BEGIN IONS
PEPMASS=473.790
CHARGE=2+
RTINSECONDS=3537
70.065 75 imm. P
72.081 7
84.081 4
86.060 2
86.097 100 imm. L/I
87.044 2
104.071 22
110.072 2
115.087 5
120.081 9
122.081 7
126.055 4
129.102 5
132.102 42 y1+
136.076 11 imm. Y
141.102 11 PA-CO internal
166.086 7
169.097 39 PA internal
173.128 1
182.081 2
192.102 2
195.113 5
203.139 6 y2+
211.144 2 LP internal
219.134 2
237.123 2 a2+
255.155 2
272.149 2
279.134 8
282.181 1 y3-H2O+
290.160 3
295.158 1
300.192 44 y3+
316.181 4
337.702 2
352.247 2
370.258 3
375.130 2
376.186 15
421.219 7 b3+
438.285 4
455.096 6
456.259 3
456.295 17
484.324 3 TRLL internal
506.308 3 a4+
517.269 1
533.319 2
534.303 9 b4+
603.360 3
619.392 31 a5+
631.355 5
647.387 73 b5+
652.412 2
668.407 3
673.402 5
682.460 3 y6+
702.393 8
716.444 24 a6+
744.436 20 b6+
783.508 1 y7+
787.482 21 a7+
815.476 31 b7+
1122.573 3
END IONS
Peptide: YTRLLPAL
Confidence: 99%
Close rivals: nothing close
Formula: C45H75N11O11
Explained intensity: 74%
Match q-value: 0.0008
Source protein: Aminoacylase-1 (ACY1, Q03154)
Location: 391-398
Measured neutral mass: 945.565 Da
Residues whose order the peaks leave open: none

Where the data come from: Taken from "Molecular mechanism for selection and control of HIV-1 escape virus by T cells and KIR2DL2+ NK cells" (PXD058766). The study covers Homo sapiens and Human immunodeficiency virus 1. The workflow contained no protease digestion step. For these measurements the instrument was Q Exactive HF.